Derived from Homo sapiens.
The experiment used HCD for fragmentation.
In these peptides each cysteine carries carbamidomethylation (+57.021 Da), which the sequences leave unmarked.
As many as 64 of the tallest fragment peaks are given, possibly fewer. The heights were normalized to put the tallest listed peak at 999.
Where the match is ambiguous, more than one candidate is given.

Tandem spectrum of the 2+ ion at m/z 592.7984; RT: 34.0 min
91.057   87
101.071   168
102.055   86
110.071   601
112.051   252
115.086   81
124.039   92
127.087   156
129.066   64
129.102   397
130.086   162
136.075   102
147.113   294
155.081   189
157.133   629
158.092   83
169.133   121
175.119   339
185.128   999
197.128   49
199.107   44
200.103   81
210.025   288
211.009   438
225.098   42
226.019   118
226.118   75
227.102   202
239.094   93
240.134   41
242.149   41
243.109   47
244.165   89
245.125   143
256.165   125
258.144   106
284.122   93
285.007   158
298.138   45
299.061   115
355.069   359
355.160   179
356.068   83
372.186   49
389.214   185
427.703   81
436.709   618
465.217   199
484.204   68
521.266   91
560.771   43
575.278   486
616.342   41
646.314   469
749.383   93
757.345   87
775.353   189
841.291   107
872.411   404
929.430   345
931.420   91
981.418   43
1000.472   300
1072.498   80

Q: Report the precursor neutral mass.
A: (m/z − 1.00728) × 2 = 1183.582 Da.

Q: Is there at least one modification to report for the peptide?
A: No modifications to list.

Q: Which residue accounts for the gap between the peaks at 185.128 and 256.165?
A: Gap of 71.037 observed, consistent with residue mass 71.037 for alanine (A).

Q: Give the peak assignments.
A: y1 = 147.113, y3 = 389.214, y5 = 575.278, y6 = 646.314, y7 = 775.353, y8 = 872.411, y8^2 = 436.709, y9 = 929.430, y9^2 = 465.217, y10 = 1000.472, b2 = 185.128, b3 = 256.165, y1-H2O = 129.102, y1-NH3 = 130.086, y2-NH3 = 258.144, y3-NH3 = 372.186, y7-H2O = 757.345, y8-H2O^2 = 427.703, b6-H2O = 521.266, a2 = 157.133, int. GP-CO = 127.087, int. AG = 129.066, int. GP = 155.081, int. PE-CO = 199.107, int. AAG = 200.103, int. AGP = 226.118, int. PE = 227.102, int. NQ = 243.109, int. GPE = 284.122, int. PEA = 298.138, int. AGPE = 355.160, int. PEAGE = 484.204, imm(Q) = 101.071, imm(E) = 102.055

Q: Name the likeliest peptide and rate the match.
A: LAAGPEAGENQK
Probability correct: 0.99

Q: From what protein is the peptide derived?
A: C-X-C motif chemokine 16 (CXCL16, Q9H2A7), residues 179 to 190.